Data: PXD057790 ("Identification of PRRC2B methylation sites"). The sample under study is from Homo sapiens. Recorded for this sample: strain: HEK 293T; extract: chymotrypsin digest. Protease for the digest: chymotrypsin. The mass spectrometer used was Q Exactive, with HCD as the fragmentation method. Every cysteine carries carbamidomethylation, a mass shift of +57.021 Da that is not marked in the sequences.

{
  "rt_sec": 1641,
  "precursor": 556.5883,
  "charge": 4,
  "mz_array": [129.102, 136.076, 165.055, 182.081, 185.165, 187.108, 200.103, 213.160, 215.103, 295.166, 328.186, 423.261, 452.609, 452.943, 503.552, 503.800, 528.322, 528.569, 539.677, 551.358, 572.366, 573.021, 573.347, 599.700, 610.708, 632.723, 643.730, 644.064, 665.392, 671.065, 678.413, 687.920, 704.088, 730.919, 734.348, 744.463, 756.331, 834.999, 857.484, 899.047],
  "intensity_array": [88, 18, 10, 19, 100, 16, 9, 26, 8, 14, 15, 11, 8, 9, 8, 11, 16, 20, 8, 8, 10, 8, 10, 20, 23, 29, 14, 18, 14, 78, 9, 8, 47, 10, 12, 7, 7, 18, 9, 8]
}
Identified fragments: 136.08 = imm(Y) | 182.08 = y1 | 185.17 = a2 | 187.11 = int. VD-CO | 200.10 = int. QA | 213.16 = b2 | 215.10 = int. VD | 295.17 = y2 | 328.19 = b3 | 423.26 = y3 | 452.61 = y11^3+ | 452.94 = y11^3+ M+1 | 503.55 = y17^4+ | 503.80 = y17^4+ M+1 | 528.32 = y18^4+ | 528.57 = y18^4+ M+1 | 551.36 = y4 | 599.70 = y15^3+ | 632.72 = y16^3+ | 643.73 = b17^3+ | 644.06 = b17^3+ M+1 | 671.07 = y17^3+ | 678.41 = y11^2+ | 687.92 = b12^2+ | 704.09 = y18^3+ | 835.00 = y14^2+ | 899.05 = y15^2+
Putative IDs:
- IVDVKANKHQIKQAVKKLY (confidence 99%)
Modifications: none
Elemental formula: C102H175N29O26
Calculated monoisotopic mass: 2222.3263 Da
Cleavages seen: 11 of 18
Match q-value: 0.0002
Organism: Homo sapiens
Measured neutral mass: 2222.324 Da
Residues the ladder does not order: A6-K8, H9-K12, Q13-V15